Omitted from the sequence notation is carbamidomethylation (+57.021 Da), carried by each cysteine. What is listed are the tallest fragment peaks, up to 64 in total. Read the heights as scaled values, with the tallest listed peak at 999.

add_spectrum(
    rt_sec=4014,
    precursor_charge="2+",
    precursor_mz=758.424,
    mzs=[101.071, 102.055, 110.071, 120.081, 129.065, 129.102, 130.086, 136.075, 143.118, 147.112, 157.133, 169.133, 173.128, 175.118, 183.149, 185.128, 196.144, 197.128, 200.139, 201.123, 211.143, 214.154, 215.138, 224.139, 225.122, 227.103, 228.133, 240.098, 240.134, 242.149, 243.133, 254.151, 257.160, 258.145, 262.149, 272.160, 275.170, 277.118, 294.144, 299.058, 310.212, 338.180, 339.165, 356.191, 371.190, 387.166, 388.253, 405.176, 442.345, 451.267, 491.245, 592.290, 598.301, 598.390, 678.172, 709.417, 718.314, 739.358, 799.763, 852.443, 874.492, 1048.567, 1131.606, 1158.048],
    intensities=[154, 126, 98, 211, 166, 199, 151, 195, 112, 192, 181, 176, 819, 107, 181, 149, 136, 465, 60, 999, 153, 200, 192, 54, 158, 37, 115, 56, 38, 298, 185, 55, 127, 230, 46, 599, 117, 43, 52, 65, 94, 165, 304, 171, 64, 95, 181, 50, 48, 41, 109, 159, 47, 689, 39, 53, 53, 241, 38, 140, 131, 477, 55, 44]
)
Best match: SLALEQFEPILQK [99%]
PTMs: none | Elemental formula: C70H114N16O21 | Monoisotopic mass: 1514.8344 Da | Explained intensity: 63% | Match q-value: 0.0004 | From protein: UDP-N-acetylmuramoyl-tripeptide--D-alanyl-D-alanine ligase (murF, A0AA87NJY1) | Location: 448-460 | Precursor neutral mass: 1514.833 Da
Marked peaks: 201.123 is b2, 173.128 is a2, 598.390 is y5, 272.160 is b3, 242.149 is int(LQ), 258.145 is y2-NH3, 120.081 is imm(F), 214.154 is int(LQ-CO), 129.102 is y1-H2O, 215.138 is int(LE-CO), 147.112 is y1, 243.133 is int(LE), 388.253 is y3, 183.149 is int(PI-CO), 157.133 is int(LA-CO), 225.122 is int(LE-H2O), 101.071 is imm(Q), 211.143 is int(PI), 130.086 is y1-NH3, 185.128 is int(LA), 874.492 is y7, 257.160 is y2-H2O, 102.055 is imm(E), 275.170 is y2, 387.166 is int(EQF-H2O), 371.190 is int(LEQ), 254.151 is b3-H2O, 1131.606 is y9, 709.417 is y6-H2O, 405.176 is int(EQF), 277.118 is int(FE), 227.103 is int(EP)

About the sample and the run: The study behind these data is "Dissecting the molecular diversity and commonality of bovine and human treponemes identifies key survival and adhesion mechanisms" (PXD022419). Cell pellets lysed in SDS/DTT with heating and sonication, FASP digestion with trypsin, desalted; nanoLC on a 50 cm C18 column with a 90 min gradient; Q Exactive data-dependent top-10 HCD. Recorded for this sample: material: cell pellet. Digestion of the proteins employed trypsin. Instrument for these spectra: Q Exactive.